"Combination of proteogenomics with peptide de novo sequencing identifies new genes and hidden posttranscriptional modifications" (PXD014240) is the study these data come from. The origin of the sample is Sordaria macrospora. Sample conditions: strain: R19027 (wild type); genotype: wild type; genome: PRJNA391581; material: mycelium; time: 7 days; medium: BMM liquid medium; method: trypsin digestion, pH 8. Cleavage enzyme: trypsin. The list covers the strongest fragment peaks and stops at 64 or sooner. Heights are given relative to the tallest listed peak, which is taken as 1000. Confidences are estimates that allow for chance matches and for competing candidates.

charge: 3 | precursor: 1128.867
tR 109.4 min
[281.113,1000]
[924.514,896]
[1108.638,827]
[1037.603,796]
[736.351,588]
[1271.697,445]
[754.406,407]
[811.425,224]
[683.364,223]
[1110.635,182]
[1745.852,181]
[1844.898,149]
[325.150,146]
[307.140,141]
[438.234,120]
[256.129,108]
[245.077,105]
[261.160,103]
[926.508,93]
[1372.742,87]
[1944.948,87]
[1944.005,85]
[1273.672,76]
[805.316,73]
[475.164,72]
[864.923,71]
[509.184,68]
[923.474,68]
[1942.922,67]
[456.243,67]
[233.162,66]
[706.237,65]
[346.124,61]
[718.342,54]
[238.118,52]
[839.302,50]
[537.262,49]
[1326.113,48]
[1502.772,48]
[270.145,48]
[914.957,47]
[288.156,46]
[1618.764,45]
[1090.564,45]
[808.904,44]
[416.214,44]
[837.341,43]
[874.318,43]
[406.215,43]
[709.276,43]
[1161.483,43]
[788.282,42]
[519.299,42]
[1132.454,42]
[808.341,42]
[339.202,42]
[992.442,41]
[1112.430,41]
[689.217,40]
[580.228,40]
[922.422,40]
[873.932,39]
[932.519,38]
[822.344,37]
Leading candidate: KASEGPLAGILAYTEDEVVSSDMNGNPASSIFD
Reliability: 90%
Could also be: none close
Mods: none | Elemental formula: C145H226N36O55S | Calculated mass: 3383.5715 Da | Share of listed intensity explained: 77% | Bond coverage: 15 of 32 | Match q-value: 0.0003 | Species: Sordaria macrospora | Specificity: one end was not made by the enzyme | Stretches of unproven order: K1-E4, G5-L7, E15-D16, S20-N26, P27-I31, F32-D33
Interpreted peaks:
233.16,internal-IF-CO
238.12,internal-PAS-H2O
245.08,internal-ED
256.13,internal-PAS
261.16,internal-IF
270.15,b3-NH3
281.11,y2
288.16,internal-SSI
339.20,internal-GPLA
346.12,internal-TED
406.22,b9++
416.21,b4
456.24,internal-PASSI
475.16,internal-TEDE
509.18,internal-YTED
519.30,b11++
683.36,b7
718.34,y7-H2O
736.35,y7
754.41,b8
808.90,b16++
811.43,b9
864.92,b17-NH3++
924.51,b10
1037.60,b11
1108.64,b12
1271.70,b13
1372.74,b14
1745.85,b17
1844.90,b18
1944.01,b19